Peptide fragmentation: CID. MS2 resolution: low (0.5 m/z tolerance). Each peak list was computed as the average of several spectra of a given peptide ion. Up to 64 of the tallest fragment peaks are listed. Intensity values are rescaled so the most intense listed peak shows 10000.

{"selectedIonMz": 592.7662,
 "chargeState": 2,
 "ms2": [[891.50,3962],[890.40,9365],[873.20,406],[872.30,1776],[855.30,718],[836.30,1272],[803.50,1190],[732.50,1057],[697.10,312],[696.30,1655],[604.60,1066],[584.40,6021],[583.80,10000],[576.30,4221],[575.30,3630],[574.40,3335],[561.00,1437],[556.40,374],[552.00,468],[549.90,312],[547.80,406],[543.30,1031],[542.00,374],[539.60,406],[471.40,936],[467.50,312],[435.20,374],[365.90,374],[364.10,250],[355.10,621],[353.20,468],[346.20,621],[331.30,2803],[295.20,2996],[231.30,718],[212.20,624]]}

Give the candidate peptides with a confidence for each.
FM(+15.99)SAQDGTPSK
Reliability: confident, 99%
Could also be: none close

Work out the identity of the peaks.
b2 at 295.20 | y3 at 331.30 | b3-18 at 364.10 | b4-18 at 435.20 | y5-18 at 471.40 | parent-18^2 at 583.80 | y6 at 604.60 | b6 at 696.30 | y7 at 732.50 | y8 at 803.50 | b8-18 at 836.30 | y9 at 890.40 | y9 iso1 at 891.50